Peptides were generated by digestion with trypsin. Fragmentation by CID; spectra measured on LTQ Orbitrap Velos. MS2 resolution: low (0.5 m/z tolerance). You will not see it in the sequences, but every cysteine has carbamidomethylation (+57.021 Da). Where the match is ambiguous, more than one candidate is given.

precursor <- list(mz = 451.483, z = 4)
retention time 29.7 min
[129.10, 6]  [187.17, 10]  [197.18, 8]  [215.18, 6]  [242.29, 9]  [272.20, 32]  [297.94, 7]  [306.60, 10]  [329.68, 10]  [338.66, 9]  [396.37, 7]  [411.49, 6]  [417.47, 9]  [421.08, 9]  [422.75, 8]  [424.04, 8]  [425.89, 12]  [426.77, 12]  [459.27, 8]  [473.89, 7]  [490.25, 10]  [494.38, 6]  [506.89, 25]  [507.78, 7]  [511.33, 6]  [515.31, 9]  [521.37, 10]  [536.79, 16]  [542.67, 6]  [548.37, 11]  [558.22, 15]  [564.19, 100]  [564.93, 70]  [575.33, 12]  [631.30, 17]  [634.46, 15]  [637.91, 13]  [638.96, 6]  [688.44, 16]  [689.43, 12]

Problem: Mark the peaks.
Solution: y1-H2O (129.10); y3++ (197.18); b2 (242.29); b6++ or y9+++ (338.66); b7++ (396.37); y11+++ (425.89); y4 (490.25); y9++ (506.89); b5-H2O (511.33); y15+++ or y10++ (564.19); y6 (634.46); y11++ (637.91); y12++ (688.44)

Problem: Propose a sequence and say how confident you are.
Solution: LKGETM(ox)DLQHGSPFVK (prob. 99%)

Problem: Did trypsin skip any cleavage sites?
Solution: Missed sites: 1, after K2.

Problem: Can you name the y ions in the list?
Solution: y3, y4, y6, y9, y11 and y12.

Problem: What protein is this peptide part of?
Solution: L-lactate dehydrogenase (LDHAL6B, A0A0K0KW08), residues 107 to 122.

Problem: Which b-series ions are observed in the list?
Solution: b2 and b7.